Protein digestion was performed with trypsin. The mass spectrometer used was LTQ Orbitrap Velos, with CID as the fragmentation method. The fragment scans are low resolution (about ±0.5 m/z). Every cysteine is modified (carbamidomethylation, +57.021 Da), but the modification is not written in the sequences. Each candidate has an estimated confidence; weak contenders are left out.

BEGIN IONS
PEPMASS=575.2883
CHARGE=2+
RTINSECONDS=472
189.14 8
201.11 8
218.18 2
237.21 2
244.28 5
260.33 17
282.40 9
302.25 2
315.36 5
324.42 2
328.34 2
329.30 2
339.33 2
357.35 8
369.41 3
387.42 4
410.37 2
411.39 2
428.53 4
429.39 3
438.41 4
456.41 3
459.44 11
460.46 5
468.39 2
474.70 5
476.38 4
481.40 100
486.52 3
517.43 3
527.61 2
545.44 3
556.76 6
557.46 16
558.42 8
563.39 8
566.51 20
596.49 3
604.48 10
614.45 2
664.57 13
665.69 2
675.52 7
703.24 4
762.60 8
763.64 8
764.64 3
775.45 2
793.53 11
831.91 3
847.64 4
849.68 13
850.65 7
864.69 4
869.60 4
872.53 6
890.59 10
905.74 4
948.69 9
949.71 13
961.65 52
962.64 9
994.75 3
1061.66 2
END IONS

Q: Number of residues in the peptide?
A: It contains 11 residues.

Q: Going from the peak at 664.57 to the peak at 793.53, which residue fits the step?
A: The interval measures 128.96 and matches glutamate (E), residue mass 129.04.

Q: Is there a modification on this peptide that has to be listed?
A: Nope.

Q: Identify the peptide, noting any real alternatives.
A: STPAETSTDIK
Conf.: 99%

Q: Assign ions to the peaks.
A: {"y2": 260.33, "y4": 476.38, "y5": 563.39, "y5++": 282.40, "y6": 664.57, "y7": 793.53, "y8": 864.69, "y9": 961.65, "y9++": 481.40, "b2": 189.14, "b9": 890.59, "y4-NH3": 459.44, "y5-H2O": 545.44, "y8-NH3": 847.64, "b4-H2O": 339.33, "b5-H2O": 468.39, "b9-H2O": 872.53, "a4": 329.30, "p-H2O++": 566.51, "y6 13C": 665.69, "y9 13C": 962.64}

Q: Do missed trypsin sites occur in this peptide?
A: Zero missed sites.

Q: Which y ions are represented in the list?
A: y2, y4, y5, y6, y7, y8 and y9.